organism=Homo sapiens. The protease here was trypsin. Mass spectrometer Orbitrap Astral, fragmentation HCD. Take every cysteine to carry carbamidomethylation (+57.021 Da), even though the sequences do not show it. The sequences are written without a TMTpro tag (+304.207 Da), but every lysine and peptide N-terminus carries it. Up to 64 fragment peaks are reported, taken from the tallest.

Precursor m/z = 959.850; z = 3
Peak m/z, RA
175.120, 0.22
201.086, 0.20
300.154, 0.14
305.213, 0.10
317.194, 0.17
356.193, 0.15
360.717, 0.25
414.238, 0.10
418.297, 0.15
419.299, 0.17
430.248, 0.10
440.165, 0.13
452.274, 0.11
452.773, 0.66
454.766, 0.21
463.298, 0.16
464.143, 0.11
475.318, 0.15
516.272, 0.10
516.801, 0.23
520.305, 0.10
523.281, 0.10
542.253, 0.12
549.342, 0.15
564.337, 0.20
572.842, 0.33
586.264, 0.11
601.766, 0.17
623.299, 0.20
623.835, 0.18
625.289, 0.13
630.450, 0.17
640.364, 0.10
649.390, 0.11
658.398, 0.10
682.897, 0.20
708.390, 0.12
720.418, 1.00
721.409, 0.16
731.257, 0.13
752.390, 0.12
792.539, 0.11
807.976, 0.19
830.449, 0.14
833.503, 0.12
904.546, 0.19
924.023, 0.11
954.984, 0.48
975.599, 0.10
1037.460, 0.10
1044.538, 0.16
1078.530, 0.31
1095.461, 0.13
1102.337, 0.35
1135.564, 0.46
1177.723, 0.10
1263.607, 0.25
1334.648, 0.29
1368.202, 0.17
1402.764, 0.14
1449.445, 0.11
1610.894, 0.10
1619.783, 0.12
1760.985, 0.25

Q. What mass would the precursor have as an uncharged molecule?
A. That works out to 2876.528 Da: (m/z − 1.00728) × 3.

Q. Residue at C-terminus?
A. R, that is, arginine.

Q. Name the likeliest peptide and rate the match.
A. {"AVSSAIAQLLGEVAQGNENYAGIAAR": "confident"}

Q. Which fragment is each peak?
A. 720.418 -> b5, 1135.564 -> y11, 1078.530 -> y10, 1334.648 -> y13, 1263.607 -> y12, 175.120 -> y1, 623.299 -> y12-H2O++, 904.546 -> b7, 317.194 -> y3, 721.409 -> y7, 475.318 -> b2, 356.193 -> internal VAQG, 300.154 -> internal LGE, 833.503 -> b6, 1619.783 -> y16, 649.390 -> b4, 305.213 -> tag ion